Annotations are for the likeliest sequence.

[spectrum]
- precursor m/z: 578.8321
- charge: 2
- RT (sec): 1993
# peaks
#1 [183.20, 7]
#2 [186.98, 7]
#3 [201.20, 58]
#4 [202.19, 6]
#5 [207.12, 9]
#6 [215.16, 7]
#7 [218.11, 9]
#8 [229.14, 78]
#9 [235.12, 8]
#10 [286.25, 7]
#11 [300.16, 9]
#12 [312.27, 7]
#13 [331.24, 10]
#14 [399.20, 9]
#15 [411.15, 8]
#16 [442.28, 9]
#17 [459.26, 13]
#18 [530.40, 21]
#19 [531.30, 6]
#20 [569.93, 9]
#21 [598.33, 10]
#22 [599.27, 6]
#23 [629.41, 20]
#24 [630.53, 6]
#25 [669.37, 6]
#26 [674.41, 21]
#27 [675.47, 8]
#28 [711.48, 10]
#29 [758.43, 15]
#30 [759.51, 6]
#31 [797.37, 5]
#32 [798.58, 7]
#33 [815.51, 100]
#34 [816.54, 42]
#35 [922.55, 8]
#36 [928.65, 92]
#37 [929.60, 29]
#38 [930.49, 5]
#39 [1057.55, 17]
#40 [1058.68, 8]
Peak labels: [(218.11, "y2"), (331.24, "y3"), (459.26, "y4"), (530.40, "y5"), (629.41, "y6"), (758.43, "y7"), (815.51, "y8"), (928.65, "y9"), (1057.55, "y10"), (229.14, "b2"), (399.20, "b4"), (442.28, "y4-NH3"), (797.37, "y8-H2O"), (922.55, "b9-NH3"), (201.20, "a2"), (569.93, "precursor-H2O(2+)"), (531.30, "y5 iso1"), (630.53, "y6 iso1"), (759.51, "y7 iso1"), (816.54, "y8 iso1"), (929.60, "y9 iso1"), (1058.68, "y10 iso1")]
Proposed sequence: VEIGEVAQLAK (confidence 0.99)
Modified residues: none
Mass error: -0.3 ppm
Explained intensity: 80%
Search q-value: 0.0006
Residues the ladder does not order: A10-K11

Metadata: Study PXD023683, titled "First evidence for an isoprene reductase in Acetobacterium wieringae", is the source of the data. The sample: organism: enrichment culture (Acetobacterium wieringae and Comamonas sp.); material: cells; medium: H2/bicarbonate minimal medium; treatment: isoprene; time: 10 days. Digestion of the proteins employed trypsin. How were the spectra acquired? On Orbitrap Fusion Lumos, using HCD. Fragment masses are of low resolution, good to about 0.5 m/z.